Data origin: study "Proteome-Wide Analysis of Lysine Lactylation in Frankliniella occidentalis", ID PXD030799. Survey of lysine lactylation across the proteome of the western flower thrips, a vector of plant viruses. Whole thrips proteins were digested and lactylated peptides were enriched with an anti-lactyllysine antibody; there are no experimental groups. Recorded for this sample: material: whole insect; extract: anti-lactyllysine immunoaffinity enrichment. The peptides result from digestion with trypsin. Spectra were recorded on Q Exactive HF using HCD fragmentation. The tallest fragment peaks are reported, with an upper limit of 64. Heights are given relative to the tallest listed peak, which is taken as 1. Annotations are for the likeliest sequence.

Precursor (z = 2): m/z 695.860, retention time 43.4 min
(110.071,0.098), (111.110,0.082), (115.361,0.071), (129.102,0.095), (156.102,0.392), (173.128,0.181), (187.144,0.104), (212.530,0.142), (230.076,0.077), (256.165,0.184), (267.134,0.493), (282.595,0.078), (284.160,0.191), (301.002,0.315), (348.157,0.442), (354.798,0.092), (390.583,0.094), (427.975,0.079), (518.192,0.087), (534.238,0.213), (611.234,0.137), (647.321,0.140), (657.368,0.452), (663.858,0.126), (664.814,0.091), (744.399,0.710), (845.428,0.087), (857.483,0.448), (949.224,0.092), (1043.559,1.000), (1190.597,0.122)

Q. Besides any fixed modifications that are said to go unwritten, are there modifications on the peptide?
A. Yes. To be listed: lactylation on K1 and oxidation on M2.

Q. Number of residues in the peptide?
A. It contains 11 residues.

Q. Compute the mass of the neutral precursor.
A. Mass (neutral) 1389.705 Da, computed as (m/z − 1.00728) × 2.

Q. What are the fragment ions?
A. y6 at 657.368 | y7 +S at 744.399 | y8 +L at 857.483 | y9 +W at 1043.559 | y10 +M[Oxidation] at 1190.597 | b2 +K[Lactyl]M[Oxidation] at 348.157 | b3 +W at 534.238 | b4 +L at 647.321 | b2-CH4SO at 284.160 | a1 at 173.128 | prec-CH4SO++ at 663.858

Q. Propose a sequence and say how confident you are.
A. K[Lactyl]M[Oxidation]WLSPNGTIR
Confidence: 90%